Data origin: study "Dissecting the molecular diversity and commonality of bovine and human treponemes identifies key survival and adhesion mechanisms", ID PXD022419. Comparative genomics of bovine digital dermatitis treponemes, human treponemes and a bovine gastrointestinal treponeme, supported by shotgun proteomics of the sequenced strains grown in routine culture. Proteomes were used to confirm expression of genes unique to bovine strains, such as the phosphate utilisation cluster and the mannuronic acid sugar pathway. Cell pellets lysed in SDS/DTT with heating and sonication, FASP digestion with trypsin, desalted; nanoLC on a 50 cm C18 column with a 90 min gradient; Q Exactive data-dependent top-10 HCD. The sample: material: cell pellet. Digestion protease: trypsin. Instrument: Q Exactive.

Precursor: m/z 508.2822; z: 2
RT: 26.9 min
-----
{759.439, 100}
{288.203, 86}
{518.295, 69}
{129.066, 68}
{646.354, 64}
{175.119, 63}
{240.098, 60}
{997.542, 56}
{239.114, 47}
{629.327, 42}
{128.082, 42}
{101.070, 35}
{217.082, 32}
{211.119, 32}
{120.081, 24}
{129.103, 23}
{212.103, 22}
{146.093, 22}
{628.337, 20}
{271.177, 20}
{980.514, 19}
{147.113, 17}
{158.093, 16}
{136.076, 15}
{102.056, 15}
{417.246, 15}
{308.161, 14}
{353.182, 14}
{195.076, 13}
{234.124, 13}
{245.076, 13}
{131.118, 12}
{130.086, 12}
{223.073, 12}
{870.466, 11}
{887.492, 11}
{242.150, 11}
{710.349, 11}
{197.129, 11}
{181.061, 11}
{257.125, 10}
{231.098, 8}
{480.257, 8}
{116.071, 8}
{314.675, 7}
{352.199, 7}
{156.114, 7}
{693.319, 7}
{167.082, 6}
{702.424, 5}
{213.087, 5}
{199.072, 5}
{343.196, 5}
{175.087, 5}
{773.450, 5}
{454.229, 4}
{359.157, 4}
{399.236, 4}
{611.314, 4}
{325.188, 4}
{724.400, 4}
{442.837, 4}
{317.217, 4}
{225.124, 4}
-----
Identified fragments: 101.070 is a1; 102.056 is immonium E; 158.093 is y1-NH3; 175.119 is y1; 213.087 is TE-H2O internal; 231.098 is TE internal; 239.114 is b2-H2O; 240.098 is b2-NH3; 242.150 is QL internal; 257.125 is b2; 271.177 is y2-NH3; 288.203 is y2; 314.675 is y5-H2O++; 325.188 is LQT-H2O internal; 343.196 is LQT internal; 352.199 is b3-H2O; 353.182 is b3-NH3; 359.157 is QTE internal; 399.236 is y3-H2O; 417.246 is y3; 480.257 is b4-H2O; 518.295 is y4; 628.337 is y5-H2O; 629.327 is y5-NH3; 646.354 is y5; 710.349 is b6-H2O; 759.439 is y6; 870.466 is y7-NH3; 887.492 is y7
Candidate sequences:
  QQLQTEIR (very high)
Elemental formula: C42H74N14O15; Mass error: +4.0 ppm; Cleavages seen: 7 of 7; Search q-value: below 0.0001; Order not shown by the fragments: none